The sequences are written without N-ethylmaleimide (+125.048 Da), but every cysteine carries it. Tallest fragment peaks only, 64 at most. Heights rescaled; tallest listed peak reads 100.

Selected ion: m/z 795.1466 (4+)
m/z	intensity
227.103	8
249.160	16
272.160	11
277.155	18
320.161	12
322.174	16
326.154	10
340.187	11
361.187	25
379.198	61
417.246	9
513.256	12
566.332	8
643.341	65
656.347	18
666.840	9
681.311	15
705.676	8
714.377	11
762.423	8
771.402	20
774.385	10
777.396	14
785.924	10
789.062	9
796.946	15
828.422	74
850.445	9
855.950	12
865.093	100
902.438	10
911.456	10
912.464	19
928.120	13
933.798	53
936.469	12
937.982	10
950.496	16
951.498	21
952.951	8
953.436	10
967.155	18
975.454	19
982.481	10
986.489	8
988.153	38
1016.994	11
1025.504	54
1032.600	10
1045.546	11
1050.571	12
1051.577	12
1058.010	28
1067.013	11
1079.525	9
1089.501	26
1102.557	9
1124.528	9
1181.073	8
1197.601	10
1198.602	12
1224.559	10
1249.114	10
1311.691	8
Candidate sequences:
#1 SKYPELVLDHQDKFQFLNM(+15.99)GGAPEIER (prob. 99%)
PTMs: oxidation on M19
Error: -0.9 ppm
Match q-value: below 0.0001
Measured neutral mass: 3176.557 Da
Order taken from the database: S1-K2, P4-V7, H10-K13, F14-L17, P23-E24, I25-R27
Fragment annotation: y(3) (417.25) | y(5) (643.34) | y(5)^2+ (322.17) | y(6) (714.38) | y(7) (771.40) | y(8) (828.42) | y(9) (975.45) | y(10) (1089.50) | y(18)^2+ (1067.01) | y(19)^2+ (1124.53) | y(20)^2+ (1181.07) | y(24)^3+ (933.80) | y(25)^3+ (988.15) | b(3) (379.20) | b(13)^2+ (777.40) | y(9)-CH4SO (911.46) | y(10)-CH4SO (1025.50) | y(18)-H2O^2+ (1058.01) | b(3)-H2O (361.19) | PE internal (227.10) | PEL internal (340.19)

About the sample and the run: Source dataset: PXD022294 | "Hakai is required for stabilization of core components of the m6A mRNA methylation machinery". This sample is of Drosophila melanogaster origin. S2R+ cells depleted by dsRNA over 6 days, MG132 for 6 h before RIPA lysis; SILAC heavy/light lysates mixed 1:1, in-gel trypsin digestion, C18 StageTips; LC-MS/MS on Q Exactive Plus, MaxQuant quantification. Recorded for this sample: strain: S2R+; material: cells; genotype: control knockdown (lacZ dsRNA). The enzyme used for digestion was trypsin. Acquisition: HCD on Q Exactive Plus.